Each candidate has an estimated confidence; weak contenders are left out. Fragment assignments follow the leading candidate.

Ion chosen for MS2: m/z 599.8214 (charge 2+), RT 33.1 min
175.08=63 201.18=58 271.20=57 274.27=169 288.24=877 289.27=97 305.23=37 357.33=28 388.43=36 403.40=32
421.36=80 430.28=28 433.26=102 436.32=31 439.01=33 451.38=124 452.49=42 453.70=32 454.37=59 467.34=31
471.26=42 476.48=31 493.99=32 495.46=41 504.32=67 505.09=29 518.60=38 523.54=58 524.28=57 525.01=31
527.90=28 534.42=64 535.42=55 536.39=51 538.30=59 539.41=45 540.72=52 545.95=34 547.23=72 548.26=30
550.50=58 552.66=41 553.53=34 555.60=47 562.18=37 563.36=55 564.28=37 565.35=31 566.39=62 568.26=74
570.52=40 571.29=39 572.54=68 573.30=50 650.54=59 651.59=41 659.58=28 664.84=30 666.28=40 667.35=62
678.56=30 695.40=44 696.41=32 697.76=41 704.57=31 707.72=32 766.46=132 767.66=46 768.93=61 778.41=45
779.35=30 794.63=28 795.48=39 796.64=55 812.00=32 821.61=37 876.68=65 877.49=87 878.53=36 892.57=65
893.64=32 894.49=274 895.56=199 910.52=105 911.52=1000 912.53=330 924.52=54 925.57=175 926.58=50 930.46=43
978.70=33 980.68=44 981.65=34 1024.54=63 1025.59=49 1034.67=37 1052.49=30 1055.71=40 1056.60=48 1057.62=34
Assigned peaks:
175.08  y1 +R
288.24  y2 +L
695.40  y5 +YED
766.46  y6 +A
433.26  b1 +[+304.2054]-Q
504.32  b2 +A
667.35  b3 +Y
911.52  b5 +ED
1024.54  b6 +L
271.20  y2-NH3
778.41  b4-H2O
894.49  b5-NH3
895.56  b5-NH3 13C
912.53  b5 13C
1025.59  b6 13C
Best hit: [+304.2054]-QAYEDLR
Assignment confidence: 50%
Next best: [+304.2054]-QAYEDIR 50%
The sequence fits with Ile and with Leu.

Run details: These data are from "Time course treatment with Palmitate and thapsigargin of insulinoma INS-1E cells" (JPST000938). Sample from Rattus rattus. Recorded for this sample: material: INS-1E insulinoma cells; strain: INS-1E. The proteins underwent trypsin digestion. Mass spectrometer LTQ Orbitrap Velos, fragmentation CID. MS2 resolution: low (0.5 m/z tolerance).